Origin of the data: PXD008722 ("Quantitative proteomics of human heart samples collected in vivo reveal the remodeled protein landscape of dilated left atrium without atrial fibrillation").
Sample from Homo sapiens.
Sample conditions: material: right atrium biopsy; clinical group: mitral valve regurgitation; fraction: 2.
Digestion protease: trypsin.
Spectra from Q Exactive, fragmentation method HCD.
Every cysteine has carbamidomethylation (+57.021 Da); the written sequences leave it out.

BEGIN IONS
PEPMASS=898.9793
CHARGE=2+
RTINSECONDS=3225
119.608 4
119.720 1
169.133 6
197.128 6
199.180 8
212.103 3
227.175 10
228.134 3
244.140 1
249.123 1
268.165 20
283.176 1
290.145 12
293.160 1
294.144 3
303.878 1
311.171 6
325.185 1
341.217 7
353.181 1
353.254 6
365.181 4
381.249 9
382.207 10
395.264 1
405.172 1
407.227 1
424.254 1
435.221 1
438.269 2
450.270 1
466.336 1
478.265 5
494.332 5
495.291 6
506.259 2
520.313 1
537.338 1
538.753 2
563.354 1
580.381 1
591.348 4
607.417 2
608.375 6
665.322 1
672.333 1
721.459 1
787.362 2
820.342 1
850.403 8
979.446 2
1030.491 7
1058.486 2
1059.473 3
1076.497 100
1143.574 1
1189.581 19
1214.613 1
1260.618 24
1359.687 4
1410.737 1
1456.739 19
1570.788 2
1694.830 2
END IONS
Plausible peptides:
#1 ILNPVAIPEGQFIDS[Formyl]R 90%
Elemental formula: C81H129N21O25 | Theoretical neutral mass: 1795.9468 Da | Share of listed intensity explained: 82% | Protein: Myosin-6 (MYH6, P13533) | Residues: 726-741 | Organism: Homo sapiens
Ions assigned: 290.145 (y2), 405.172 (y3), 665.322 (y5), 850.403 (y7), 979.446 (y8), 1076.497 (y9), 538.753 (y9^2+), 1189.581 (y10), 1260.618 (y11), 1359.687 (y12), 1456.739 (y13), 1570.788 (y14), 227.175 (b2), 341.217 (b3), 438.269 (b4), 537.338 (b5), 608.375 (b6), 721.459 (b7), 1058.486 (y9-H2O), 1059.473 (y9-NH3), 520.313 (b5-NH3), 591.348 (b6-NH3), 199.180 (a2), 580.381 (a6), 169.133 (internal PV-CO), 197.128 (internal PV), 212.103 (internal NP), 228.134 (internal LN), 268.165 (internal PVA), 311.171 (internal NPV), 325.185 (internal LNP), 381.249 (internal PVAI), 382.207 (internal NPVA), 424.254 (internal LNPV), 672.333 (internal PEGQFI)